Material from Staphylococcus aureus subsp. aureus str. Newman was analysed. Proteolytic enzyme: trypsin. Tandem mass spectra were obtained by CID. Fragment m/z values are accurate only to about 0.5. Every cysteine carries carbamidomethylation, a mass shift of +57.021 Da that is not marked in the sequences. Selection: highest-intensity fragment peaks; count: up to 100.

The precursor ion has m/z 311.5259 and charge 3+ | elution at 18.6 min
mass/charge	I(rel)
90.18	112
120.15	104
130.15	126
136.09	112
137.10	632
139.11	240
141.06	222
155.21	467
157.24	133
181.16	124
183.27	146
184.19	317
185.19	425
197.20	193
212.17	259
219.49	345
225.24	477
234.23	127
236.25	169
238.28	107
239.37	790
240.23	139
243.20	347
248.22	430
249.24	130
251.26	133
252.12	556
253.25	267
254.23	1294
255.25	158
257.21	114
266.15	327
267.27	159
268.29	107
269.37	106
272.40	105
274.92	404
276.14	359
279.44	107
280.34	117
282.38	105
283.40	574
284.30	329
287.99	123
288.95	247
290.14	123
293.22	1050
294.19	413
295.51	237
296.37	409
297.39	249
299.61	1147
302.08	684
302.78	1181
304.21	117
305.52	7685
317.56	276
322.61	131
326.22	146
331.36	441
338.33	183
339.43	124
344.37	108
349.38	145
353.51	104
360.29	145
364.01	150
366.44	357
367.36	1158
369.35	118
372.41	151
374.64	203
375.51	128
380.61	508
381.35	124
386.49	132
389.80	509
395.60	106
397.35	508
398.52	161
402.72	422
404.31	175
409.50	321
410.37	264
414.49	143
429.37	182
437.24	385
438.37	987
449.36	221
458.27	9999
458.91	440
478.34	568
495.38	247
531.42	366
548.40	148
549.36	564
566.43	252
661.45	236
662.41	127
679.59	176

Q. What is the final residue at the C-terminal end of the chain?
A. Lysine, symbol K.

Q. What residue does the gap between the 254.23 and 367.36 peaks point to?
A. Spacing 113.13 -> leucine or isoleucine (L/I), residue mass 113.08.

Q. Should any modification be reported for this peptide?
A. Yes, report a heavy SILAC label on R2 and a heavy SILAC label on K8.

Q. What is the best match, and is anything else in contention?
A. QR[+10.0083]AEAIVK[+8.0142] (prob. 99%)

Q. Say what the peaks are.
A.
* 305.52 = precursor-H2O(3+)
* 254.23 = y2
* 367.36 = y3
* 438.37 = y4
* 155.21 = y1
* 566.43 = b5
* 495.38 = b4

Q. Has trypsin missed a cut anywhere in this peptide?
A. None.

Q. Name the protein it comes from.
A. Uncharacterized protein (NWMN_0948, A0A0H3KFN5), residues 43 to 50.